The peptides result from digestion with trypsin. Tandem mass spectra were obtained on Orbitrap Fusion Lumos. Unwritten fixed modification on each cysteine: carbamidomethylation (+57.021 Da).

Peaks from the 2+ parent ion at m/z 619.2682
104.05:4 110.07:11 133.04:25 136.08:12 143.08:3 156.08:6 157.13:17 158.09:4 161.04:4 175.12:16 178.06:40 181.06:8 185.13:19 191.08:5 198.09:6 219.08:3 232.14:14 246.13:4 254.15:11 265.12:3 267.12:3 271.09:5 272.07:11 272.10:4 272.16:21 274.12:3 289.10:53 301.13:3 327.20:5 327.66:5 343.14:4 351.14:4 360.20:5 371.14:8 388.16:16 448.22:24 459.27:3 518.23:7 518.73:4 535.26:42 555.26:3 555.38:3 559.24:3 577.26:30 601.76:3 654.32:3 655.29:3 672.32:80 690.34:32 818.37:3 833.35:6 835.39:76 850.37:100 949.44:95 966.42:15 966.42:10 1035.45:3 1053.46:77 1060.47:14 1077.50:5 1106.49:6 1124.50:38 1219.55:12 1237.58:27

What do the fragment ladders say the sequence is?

Neutral precursor mass: 1236.522 Da, from m/z 619.2682 at charge 2+.

Reading from the C-terminal end, the y series starts at water plus a proton (19.018):
y1 175.12: +156.10 = R
y2 232.14: +57.02 = G
y4 448.22: +216.08 = maybe D + T, or E + S; order not shown
y5 577.26: +129.04 = E
y6 690.34: +113.08 = L/I
y7 850.37: +160.03 = C(+57.02)
y8 949.44: +99.07 = V
y9 1077.50: +128.06 = Q
Step from the last y ion to MH+: 160.03 = C(+57.02)

b ions in order from the N-terminus, measured from a proton (1.007):
b2 289.10: +288.09 = maybe C(+57.02) + Q; order not shown
b3 388.16: +99.06 = V

Reading, N- to C-terminus: CQVCLE[gap 216.08]GR (unresolved stretches are given as masses). Any L could be I.

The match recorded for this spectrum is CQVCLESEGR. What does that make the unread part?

216.08 = SE (calculated 216.075)
Calculated mass 1236.523 Da; observed 1236.522 Da.

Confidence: almost certain
Peak assignments: a1 at 133.04, y1-NH3 at 158.09, y1 at 175.12, y2 at 232.14, internal CL-CO at 246.13, b2-H2O at 271.09, b2-NH3 at 272.07, internal CL at 274.12, b2 at 289.10, b3-NH3 at 371.14, b3 at 388.16, y4 at 448.22, y5-H2O at 559.24, y5 at 577.26, y6-H2O at 672.32, y6 at 690.34, y7 at 850.37, y8 at 949.44, y9-NH3 at 1060.47, y9 at 1077.50